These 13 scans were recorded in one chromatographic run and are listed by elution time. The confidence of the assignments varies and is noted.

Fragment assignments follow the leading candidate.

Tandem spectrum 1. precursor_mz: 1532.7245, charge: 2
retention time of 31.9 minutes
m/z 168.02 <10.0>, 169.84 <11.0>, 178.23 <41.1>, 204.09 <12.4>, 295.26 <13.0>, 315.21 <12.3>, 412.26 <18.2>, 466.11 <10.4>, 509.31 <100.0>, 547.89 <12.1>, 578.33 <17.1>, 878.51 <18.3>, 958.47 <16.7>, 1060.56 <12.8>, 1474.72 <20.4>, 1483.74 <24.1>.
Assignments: 315.21 is y3, 412.26 is y4, 509.31 is y5, 878.51 is y9, 578.33 is y6-H2O, 1483.74 is prec-H3PO4^2
ID: EHANIDAQSGSQAPNPSTTIS[+79.9663]PGKSPPPAK, probability 25% / EHANIDAQSGSQAPNPSTTISPGKS[+79.9663]PPPAK, probability 15% / EHANIDAQSGS[+79.9663]QAPNPSTTISPGKSPPPAK, probability 5% / EHANIDAQS[+79.9663]GSQAPNPSTTISPGKSPPPAK, probability 5% / anything else, probability 50%
Neutral mass: 3063.434 Da

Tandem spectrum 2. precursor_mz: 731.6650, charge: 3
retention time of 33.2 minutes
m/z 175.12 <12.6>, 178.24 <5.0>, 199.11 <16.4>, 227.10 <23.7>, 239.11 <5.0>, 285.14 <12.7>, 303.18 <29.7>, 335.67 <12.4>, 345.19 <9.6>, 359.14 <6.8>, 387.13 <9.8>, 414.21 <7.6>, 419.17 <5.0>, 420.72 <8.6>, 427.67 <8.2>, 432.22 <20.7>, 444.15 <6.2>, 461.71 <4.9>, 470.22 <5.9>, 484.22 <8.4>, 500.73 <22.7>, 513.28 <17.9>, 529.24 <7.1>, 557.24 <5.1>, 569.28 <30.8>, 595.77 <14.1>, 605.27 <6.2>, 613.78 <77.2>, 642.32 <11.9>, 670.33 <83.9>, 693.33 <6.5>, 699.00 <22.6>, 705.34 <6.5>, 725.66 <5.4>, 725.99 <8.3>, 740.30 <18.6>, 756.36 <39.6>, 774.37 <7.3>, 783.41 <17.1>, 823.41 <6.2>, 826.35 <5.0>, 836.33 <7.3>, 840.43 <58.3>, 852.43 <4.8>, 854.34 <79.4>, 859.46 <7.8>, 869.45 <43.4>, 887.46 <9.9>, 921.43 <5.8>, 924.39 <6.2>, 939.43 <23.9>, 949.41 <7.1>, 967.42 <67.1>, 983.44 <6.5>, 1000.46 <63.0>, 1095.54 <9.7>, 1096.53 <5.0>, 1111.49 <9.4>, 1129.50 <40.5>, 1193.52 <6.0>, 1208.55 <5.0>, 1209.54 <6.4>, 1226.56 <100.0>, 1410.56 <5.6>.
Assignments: 175.12 is y1, 303.18 is y2, 432.22 is y3, 569.28 is y4, 285.14 is y4^2, 670.33 is y5, 335.67 is y5^2, 783.41 is y6, 840.43 is y7, 420.72 is y7^2, 1000.46 is y8, 500.73 is y8^2, 1129.50 is y9, 1226.56 is y10, 613.78 is y10^2, 345.19 is b3, 740.30 is b6, 854.34 is b7, 427.67 is b7^2, 967.42 is b8, 484.22 is b8^2, 1193.52 is b10, 1410.56 is b12, 823.41 is y7-NH3, 983.44 is y8-NH3, 1111.49 is y9-H2O, 1208.55 is y10-H2O, 1209.54 is y10-NH3, 605.27 is y10-NH3^2, 414.21 is b4-H3PO4, 513.28 is b5-H3PO4, 642.32 is b6-H3PO4, 756.36 is b7-H3PO4, 836.33 is b7-H2O, 869.45 is b8-H3PO4, 949.41 is b8-H2O, 1095.54 is b10-H3PO4, 826.35 is a7, 939.43 is a8, 699.00 is prec-H3PO4^3, 725.66 is prec-H2O^3, 725.99 is prec-NH3^3, 199.11 is int PE-CO, 227.10 is int PE, 239.11 is int TH, 387.13 is int PEC[+57.0215], 444.15 is int PEC[+57.0215]G, 557.24 is int PEC[+57.0215]GI
ID: STRS[+79.9663]VENLPEC[+57.0215]GITHEQR, probability 90%
Modified residues: phosphorylation on S4 and carbamidomethylation on C11; Molecular formula: C85H142N29O35PS; Mass error: +2.3 ppm; From protein: Phosphatidylinositol 4-kinase beta (Pi4kb, Q8BKC8); Neutral mass: 2191.973 Da

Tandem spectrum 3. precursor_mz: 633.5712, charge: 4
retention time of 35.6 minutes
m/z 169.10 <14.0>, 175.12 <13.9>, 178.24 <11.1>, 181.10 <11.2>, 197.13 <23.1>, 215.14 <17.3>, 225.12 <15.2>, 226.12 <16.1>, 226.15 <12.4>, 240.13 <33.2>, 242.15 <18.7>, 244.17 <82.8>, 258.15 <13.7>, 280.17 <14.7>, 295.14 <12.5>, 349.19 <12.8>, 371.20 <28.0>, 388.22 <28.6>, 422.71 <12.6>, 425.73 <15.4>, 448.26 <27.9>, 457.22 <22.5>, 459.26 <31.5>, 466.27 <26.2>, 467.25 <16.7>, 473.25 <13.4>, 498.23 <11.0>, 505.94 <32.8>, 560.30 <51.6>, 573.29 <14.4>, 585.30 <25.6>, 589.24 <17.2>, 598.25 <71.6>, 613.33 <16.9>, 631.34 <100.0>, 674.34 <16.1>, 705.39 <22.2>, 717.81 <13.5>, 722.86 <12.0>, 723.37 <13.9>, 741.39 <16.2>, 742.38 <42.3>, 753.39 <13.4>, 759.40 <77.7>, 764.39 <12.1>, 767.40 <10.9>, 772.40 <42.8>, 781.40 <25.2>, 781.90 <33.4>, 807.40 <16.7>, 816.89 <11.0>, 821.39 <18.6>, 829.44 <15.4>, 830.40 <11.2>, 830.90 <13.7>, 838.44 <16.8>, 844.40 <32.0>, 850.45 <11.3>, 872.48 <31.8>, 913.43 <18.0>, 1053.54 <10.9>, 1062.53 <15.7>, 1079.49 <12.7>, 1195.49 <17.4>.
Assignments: 244.17 is y2, 388.22 is y4, 459.26 is y5, 560.30 is y6, 631.34 is y7, 759.40 is y8, 872.48 is y9, 830.40 is b14^2, 226.15 is y2-H2O, 613.33 is y7-H2O, 741.39 is y8-H2O, 742.38 is y8-NH3, 225.12 is b2-H2O, 1053.54 is b9-H2O, 781.40 is b14-H3PO4^2, 821.39 is b14-H2O^2, 215.14 is a2, 197.13 is int PV, 226.12 is int PQ, 240.13 is int EK-H2O, 242.15 is int IQ, 258.15 is int EK, 781.90 is b14-H3PO4^2 M+1
ID: ELEKPMQSKPQS[+79.9663]PVIQATAGSPK, probability 60% / ELEKPMQS[+79.9663]KPQSPVIQATAGSPK, probability 25%
From protein: Brefeldin A-inhibited guanine nucleotide-exchange protein 2 (Arfgef2, A2A5R2); Neutral mass: 2530.256 Da

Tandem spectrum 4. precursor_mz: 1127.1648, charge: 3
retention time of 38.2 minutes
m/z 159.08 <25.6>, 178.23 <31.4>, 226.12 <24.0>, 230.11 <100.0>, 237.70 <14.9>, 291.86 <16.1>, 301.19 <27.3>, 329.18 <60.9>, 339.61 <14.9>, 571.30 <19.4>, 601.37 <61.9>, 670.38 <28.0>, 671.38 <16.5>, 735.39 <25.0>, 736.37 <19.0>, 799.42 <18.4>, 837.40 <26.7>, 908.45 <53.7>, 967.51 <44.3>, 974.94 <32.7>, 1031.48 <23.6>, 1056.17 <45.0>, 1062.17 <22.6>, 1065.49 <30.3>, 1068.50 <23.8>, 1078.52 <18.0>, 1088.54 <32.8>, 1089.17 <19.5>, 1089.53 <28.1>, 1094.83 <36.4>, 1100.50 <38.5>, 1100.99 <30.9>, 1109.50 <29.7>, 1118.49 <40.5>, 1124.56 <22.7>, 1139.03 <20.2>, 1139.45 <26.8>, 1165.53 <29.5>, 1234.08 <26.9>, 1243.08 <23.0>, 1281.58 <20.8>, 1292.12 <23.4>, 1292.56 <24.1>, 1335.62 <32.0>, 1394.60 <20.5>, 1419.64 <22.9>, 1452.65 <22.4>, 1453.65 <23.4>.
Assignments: 601.37 is y5, 301.19 is y5^2, 1065.49 is y9, 159.08 is b2, 230.11 is b3, 329.18 is b4, 571.30 is b6, 837.40 is b8, 908.45 is b9, 1165.53 is b11, 1452.65 is b14, 670.38 is y6-H3PO4, 799.42 is y7-H3PO4, 967.51 is y9-H3PO4, 1453.65 is b27-H3PO4^2, 226.12 is int PQ
ID: SAAVLEEHAQEDTAQETHLSS[+79.9663]PAES[+79.9663]PQKTK, probability 80% / SAAVLEEHAQEDTAQETHLS[+79.9663]SPAES[+79.9663]PQKTK, probability 5% / anything else, probability 15%
From protein: Ankyrin repeat and sterile alpha motif domain-containing protein 1B (Anks1b, Q8BIZ1); Neutral mass: 3378.473 Da

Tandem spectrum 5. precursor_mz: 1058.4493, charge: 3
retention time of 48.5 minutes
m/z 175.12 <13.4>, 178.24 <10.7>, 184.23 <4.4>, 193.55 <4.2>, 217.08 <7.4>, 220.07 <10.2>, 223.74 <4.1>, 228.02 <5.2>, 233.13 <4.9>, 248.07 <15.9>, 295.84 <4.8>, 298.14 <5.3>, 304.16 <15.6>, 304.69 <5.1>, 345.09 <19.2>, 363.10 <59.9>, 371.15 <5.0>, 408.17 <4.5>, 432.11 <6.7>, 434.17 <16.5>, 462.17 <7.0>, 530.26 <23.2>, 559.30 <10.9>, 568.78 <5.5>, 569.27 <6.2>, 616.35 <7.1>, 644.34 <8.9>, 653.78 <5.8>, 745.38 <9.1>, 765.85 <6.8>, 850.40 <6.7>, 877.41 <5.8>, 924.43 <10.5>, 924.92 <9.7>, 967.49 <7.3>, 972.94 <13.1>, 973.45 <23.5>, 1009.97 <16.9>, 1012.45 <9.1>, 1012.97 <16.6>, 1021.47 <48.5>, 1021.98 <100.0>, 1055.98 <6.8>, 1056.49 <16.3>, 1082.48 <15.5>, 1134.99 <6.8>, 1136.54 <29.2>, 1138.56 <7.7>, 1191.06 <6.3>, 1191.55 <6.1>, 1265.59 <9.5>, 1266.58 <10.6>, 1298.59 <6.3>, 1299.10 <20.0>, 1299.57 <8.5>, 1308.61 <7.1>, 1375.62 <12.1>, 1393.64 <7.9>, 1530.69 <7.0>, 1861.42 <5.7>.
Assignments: 175.12 is y1, 304.16 is y2, 530.26 is y4, 745.38 is y6, 1136.54 is y9, 568.78 is y9^2, 1265.59 is y10, 1393.64 is y11, 1530.69 is y12, 765.85 is y12^2, 924.43 is y15^2, 972.94 is y16^2, 1021.47 is y17^2, 248.07 is b2, 363.10 is b3, 462.17 is b4, 1375.62 is y11-H2O, 1012.45 is y17-H2O^2, 1012.97 is y17-NH3^2, 1055.98 is y18-H3PO4^2, 345.09 is b3-H2O, 220.07 is a2, 434.17 is a4, 217.08 is int SE, 569.27 is y9^2 M+1, 973.45 is y16^2 M+1, 1021.98 is y17^2 M+1, 1056.49 is y18-H3PO4^2 M+1
ID: C[+57.0215]SDVSELSSS[+79.9663]PPGPYHQEPYMSKPEER, probability 85% / C[+57.0215]SDVSELS[+79.9663]SSPPGPYHQEPYMSKPEER, probability 5%
Modified residues: carbamidomethylation on C1 and phosphorylation on S10; Molecular formula: C131H198N35O51PS2; Mass error: +3.3 ppm; From protein: 5'-AMP-activated protein kinase subunit beta-1 (Prkab1, Q9R078); Neutral mass: 3172.326 Da

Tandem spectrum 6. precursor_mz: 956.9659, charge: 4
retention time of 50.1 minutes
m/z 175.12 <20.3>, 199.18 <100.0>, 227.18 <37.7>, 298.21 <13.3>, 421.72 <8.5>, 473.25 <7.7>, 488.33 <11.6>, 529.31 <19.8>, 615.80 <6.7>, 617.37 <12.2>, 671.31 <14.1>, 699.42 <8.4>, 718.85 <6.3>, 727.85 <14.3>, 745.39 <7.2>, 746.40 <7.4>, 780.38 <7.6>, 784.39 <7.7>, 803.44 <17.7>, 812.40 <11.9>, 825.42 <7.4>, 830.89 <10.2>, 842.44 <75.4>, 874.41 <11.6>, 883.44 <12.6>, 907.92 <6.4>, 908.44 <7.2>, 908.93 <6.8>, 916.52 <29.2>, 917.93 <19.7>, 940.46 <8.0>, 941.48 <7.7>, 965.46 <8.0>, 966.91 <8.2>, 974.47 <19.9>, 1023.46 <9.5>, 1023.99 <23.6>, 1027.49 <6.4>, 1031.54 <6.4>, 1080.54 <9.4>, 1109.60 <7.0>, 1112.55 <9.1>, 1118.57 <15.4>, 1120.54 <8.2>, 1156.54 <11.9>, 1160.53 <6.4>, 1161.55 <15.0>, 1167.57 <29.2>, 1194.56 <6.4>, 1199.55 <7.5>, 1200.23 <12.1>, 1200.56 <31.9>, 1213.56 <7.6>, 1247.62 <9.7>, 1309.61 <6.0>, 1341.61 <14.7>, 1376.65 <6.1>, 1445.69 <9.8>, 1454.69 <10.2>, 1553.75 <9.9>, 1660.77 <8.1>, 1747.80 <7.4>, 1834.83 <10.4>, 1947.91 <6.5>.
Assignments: 175.12 is y1, 488.33 is y4, 617.37 is y5, 803.44 is y7, 916.52 is y8, 1031.54 is y9, 1118.57 is y10, 1247.62 is y11, 1376.65 is y12, 966.91 is y17^2, 1023.46 is y18^2, 1200.23 is y34^3, 227.18 is b2, 298.21 is b3, 699.42 is b7, 1109.60 is b11, 784.39 is b16^2, 615.80 is y11-NH3^2, 1445.69 is y13-H3PO4, 1660.77 is y15-H3PO4, 830.89 is y15-H3PO4^2, 1747.80 is y16-H3PO4, 874.41 is y16-H3PO4^2, 1834.83 is y17-H3PO4, 917.93 is y17-H3PO4^2, 1947.91 is y18-H3PO4, 974.47 is y18-H3PO4^2, 1080.54 is y20-H3PO4^2, 1213.56 is y22-NH3^2, 199.18 is a2, 1200.56 is y34^3 M+1
ID: LIAASSRPNQAGSEGQLVLSSSQS[+79.9663]EESDLGEEGKKR, probability 70% / LIAASSRPNQAGSEGQLVLSSS[+79.9663]QSEESDLGEEGKKR, probability 25%
From protein: DCC-interacting protein 13-alpha (Appl1, Q8K3H0); Neutral mass: 3823.834 Da

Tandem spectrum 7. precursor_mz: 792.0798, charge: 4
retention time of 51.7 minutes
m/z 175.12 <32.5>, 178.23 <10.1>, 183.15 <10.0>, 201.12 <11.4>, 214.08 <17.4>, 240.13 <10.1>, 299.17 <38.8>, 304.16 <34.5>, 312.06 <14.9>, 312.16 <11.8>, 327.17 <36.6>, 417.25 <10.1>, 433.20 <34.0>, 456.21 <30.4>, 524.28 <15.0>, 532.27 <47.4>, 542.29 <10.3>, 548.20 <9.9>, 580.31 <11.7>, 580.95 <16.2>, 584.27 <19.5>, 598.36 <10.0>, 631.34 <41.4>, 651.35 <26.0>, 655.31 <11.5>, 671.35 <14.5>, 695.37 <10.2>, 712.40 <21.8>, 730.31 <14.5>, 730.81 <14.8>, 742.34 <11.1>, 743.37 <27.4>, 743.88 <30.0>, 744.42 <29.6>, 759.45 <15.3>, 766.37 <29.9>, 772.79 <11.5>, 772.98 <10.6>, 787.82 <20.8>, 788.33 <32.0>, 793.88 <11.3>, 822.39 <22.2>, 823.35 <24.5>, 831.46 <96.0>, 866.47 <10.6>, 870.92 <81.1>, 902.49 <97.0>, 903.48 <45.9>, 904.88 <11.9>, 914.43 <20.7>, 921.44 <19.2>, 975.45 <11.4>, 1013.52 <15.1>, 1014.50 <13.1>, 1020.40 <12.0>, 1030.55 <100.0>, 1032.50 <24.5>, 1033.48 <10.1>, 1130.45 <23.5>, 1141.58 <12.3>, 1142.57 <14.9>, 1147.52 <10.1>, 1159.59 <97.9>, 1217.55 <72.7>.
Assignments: 175.12 is y1, 304.16 is y2, 417.25 is y3, 580.31 is y4, 651.35 is y5, 766.37 is y6, 598.36 is b6, 712.40 is b7, 866.47 is b9, 730.31 is y12-H3PO4^2, 823.35 is y14-H3PO4^2, 904.88 is y15-H3PO4^2, 695.37 is b7-NH3, 787.82 is prec-NH3^4, 730.81 is y12-H3PO4^2 M+1
ID: GLKEGINPGYDDYADS[+79.9663]DEDQHDAYLER, probability 90%
Modified residues: phosphorylation on S16; Molecular formula: C131H190N35O55P; Mass error: +0.5 ppm; From protein: FACT complex subunit SSRP1 (Ssrp1, Q08943); Neutral mass: 3164.290 Da

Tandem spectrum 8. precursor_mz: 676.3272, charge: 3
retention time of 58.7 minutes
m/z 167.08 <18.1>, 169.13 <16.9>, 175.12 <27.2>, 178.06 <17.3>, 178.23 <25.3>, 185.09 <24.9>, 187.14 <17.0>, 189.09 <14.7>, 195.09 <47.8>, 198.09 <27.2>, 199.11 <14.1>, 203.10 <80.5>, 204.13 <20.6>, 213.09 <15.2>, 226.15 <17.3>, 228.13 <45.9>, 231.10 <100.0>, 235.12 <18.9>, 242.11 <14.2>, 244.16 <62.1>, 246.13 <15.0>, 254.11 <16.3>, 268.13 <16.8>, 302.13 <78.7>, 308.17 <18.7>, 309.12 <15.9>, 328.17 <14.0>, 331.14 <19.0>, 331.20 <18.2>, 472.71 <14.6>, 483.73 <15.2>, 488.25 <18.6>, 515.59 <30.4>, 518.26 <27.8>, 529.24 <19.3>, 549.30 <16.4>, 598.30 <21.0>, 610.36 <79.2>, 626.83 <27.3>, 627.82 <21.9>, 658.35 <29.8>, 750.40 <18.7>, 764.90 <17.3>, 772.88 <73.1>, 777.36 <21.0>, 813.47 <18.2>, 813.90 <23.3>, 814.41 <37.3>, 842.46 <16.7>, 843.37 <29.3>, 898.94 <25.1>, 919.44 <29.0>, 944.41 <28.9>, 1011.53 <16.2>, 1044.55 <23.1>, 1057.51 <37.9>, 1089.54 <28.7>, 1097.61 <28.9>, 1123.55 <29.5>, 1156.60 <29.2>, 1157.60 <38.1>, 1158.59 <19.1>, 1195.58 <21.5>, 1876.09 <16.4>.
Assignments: 244.16 is y2, 610.36 is y6, 777.36 is y7, 1195.58 is y11, 598.30 is y11^2, 813.90 is y15^2, 898.94 is y17^2, 231.10 is b2, 302.13 is b3, 226.15 is y2-H2O, 1097.61 is y11-H3PO4, 549.30 is y11-H3PO4^2, 764.90 is y15-H3PO4^2, 213.09 is b2-H2O, 203.10 is a2, 331.14 is int AVC[+57.0215]
ID: TEAVC[+57.0215]LSAPHLAS[+79.9663]PPATPK, probability 90%
Modified residues: carbamidomethylation on C5 and phosphorylation on S13; Molecular formula: C85H140N23O30PS; Mass error: +0.1 ppm; From protein: Transcription factor Gibbin (Ahdc1, Q6PAL7); Neutral mass: 2025.960 Da

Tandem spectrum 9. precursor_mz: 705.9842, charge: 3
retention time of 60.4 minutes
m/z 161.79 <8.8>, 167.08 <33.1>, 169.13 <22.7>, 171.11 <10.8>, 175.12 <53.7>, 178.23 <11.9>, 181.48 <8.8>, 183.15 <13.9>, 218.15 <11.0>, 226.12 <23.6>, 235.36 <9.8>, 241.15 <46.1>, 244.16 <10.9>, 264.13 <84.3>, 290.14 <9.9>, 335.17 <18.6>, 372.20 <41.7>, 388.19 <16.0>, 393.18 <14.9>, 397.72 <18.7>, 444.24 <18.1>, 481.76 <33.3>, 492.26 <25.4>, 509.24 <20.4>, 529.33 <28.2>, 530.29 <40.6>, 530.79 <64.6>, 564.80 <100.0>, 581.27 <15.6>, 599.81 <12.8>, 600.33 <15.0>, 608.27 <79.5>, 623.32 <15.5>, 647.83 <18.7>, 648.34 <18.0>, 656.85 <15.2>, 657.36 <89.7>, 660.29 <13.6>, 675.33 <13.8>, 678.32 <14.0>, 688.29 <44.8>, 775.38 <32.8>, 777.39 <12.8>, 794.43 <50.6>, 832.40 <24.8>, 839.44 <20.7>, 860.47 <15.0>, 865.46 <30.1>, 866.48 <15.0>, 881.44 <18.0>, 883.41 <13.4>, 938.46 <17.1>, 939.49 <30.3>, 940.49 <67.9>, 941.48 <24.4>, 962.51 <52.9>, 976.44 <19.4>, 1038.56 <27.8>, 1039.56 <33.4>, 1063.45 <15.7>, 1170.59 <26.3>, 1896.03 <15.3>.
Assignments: 175.12 is y1, 492.26 is y4, 678.32 is y6, 775.38 is y7, 388.19 is y7^2, 832.40 is y8, 976.44 is y10
ID: SGLGLGAASASTS[+79.9663]GSGPADSVMR, probability 30% / SGLGLGAASAS[+79.9663]TSGSGPADSVMR, probability 20% / S[+79.9663]GLGLGAASASTSGSGPADSVMR, probability 15% / SGLGLGAAS[+79.9663]ASTSGSGPADSVMR, probability 15% / anything else, probability 20%
Neutral mass: 2114.931 Da

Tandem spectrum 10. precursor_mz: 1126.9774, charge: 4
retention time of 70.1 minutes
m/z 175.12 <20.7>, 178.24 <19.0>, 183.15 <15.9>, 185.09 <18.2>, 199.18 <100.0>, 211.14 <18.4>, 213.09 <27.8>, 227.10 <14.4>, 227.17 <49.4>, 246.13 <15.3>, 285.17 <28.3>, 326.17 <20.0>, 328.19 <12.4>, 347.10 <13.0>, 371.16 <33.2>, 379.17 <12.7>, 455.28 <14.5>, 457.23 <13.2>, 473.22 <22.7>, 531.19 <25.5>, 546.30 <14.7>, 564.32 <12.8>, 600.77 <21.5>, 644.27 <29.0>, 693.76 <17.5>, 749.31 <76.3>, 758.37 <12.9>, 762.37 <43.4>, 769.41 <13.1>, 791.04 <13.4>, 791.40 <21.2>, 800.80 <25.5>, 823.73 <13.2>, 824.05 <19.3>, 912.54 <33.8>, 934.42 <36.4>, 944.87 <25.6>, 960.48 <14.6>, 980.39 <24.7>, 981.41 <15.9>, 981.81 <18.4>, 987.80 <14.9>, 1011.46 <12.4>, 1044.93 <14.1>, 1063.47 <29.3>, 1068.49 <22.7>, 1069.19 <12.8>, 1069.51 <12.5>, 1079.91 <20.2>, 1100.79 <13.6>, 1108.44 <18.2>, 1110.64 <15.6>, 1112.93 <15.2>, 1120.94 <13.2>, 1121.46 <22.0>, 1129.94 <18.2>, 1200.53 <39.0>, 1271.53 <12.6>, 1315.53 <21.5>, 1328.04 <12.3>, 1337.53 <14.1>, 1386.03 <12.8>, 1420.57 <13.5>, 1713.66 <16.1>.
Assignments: 175.12 is y1, 546.30 is y4, 762.37 is y6, 934.42 is y8, 1063.47 is y9, 1200.53 is y10, 600.77 is y10^2, 944.87 is y16^2, 980.39 is y17^2, 227.17 is b2, 455.28 is b4, 912.54 is b8, 1110.64 is b10, 1129.94 is y20-H3PO4^2, 199.18 is a2, 328.19 is int LDV, 457.23 is int LDVE
ID: LILDVEKTPTPLMANDS[+79.9663]TETS[+79.9663]EAGEEEEDHEGDSENKER, probability 25% / LILDVEKTPTPLMANDS[+79.9663]TET[+79.9663]SEAGEEEEDHEGDSENKER, probability 10% / LILDVEKTPTPLMANDST[+79.9663]ETS[+79.9663]EAGEEEEDHEGDSENKER, probability 10% / LILDVEKTPT[+79.9663]PLMANDSTETS[+79.9663]EAGEEEEDHEGDSENKER, probability 10% / anything else, probability 45%
Neutral mass: 4503.880 Da

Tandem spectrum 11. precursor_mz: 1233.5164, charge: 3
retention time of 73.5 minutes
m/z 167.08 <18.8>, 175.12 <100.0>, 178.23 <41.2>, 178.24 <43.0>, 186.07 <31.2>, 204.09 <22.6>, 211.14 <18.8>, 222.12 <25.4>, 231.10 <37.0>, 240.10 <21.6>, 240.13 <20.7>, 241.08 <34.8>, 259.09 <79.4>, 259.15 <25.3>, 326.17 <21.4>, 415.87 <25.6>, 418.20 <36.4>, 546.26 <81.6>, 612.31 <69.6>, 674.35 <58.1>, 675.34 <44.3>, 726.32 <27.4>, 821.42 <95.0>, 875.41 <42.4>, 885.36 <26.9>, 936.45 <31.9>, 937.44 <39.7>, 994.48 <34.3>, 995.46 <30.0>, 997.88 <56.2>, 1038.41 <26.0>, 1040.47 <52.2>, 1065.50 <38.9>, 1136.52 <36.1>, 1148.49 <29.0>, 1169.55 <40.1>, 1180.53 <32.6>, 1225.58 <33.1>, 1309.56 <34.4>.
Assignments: 175.12 is y1, 418.20 is y3, 546.26 is y4, 674.35 is y5, 821.42 is y6, 936.45 is y7, 1065.50 is y8, 1180.53 is y9, 1309.56 is y10, 259.09 is b2, 997.88 is y16-H3PO4^2, 241.08 is b2-H2O, 231.10 is a2
ID: EEIDKFGIHVYQFPEC[+57.0215]DS[+79.9663]DEDEDFKQQDR, probability 85% / EEIDKFGIHVY[+79.9663]QFPEC[+57.0215]DSDEDEDFKQQDR, probability 5%
Modified residues: carbamidomethylation on C16 and phosphorylation on S18; Molecular formula: C156H225N40O61PS; Mass error: +2.2 ppm; Neutral mass: 3697.527 Da

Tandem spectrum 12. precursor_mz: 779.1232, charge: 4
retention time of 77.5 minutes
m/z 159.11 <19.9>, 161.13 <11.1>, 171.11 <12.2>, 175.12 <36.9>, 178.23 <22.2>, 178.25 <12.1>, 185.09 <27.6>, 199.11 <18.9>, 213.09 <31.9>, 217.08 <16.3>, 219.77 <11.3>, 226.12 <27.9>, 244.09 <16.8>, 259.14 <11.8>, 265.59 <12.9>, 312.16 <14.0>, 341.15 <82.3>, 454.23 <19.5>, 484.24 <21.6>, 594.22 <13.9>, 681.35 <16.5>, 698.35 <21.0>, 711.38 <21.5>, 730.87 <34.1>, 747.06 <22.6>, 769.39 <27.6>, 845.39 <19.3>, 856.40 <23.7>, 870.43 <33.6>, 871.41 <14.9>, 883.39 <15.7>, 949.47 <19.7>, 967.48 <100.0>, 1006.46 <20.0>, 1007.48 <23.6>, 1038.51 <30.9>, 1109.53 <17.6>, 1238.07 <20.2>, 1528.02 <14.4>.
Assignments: 175.12 is y1, 698.35 is y6, 769.39 is y7, 870.43 is y8, 967.48 is y9, 484.24 is y9^2, 1038.51 is y10, 1006.46 is y18^2, 213.09 is b2, 341.15 is b3, 454.23 is b4, 856.40 is b8, 259.14 is y2-NH3, 949.47 is y9-H2O, 185.09 is a2, 171.11 is int VA, 199.11 is int PT, 217.08 is int SE, 244.09 is int DQ
ID: PDQISVSEFVAETHEDYKAPTASSFTTR, probability 90%
Modified residues: none; Molecular formula: C136H205N35O49; Mass error: +0.4 ppm; From protein: Arf-GAP with SH3 domain, ANK repeat and PH domain-containing protein 2 (Asap2, Q7SIG6); Neutral mass: 3112.464 Da

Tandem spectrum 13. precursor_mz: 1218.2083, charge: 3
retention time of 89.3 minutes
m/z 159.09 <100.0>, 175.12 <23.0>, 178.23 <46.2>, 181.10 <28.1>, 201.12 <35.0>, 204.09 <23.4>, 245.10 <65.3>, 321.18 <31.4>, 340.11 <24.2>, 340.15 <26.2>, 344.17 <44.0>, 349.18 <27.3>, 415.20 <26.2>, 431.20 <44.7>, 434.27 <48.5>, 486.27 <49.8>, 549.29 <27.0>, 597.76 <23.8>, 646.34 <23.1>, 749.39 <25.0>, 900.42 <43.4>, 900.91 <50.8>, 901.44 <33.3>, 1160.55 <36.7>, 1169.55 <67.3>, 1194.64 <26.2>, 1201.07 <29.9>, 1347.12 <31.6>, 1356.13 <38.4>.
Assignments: 321.18 is y3, 434.27 is y4, 549.29 is y5, 749.39 is y7, 1194.64 is y11, 646.34 is y12^2, 415.20 is b3, 1356.13 is y25-NH3^2, 201.12 is a2, 344.17 is int PM[+15.9949]V, 159.09 is immonium W
ID: DLWPM[+15.9949]VS[+79.9663]PEDTQSLSFSEESPSKETSLDISSK, probability 20% / DLWPM[+15.9949]VSPEDTQSLSFSEES[+79.9663]PSKETSLDISSK, probability 15% / DLWPM[+15.9949]VSPEDTQSLSFS[+79.9663]EESPSKETSLDISSK, probability 5% / DLWPM[+15.9949]VSPEDTQSLS[+79.9663]FSEESPSKETSLDISSK, probability 5% / anything else, probability 55%
Neutral mass: 3651.603 Da

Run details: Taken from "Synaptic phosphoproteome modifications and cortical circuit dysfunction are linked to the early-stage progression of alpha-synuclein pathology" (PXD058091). The sample was sourced from Mus musculus. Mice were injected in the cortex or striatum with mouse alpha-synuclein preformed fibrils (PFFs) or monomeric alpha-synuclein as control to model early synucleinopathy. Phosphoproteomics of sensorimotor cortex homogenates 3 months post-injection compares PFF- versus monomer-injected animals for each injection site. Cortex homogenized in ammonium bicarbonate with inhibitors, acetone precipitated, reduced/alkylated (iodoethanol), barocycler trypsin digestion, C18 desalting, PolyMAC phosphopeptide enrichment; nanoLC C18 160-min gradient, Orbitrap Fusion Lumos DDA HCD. Recorded for this sample: strain: C57; material: sensorimotor cortex homogenate; treatment: alpha-synuclein preformed fibrils; time: 3 months post-injection; extract: phosphopeptide enrichment (PolyMAC). Proteolysis: trypsin. Mass spectrometer Orbitrap Fusion Lumos, fragmentation HCD.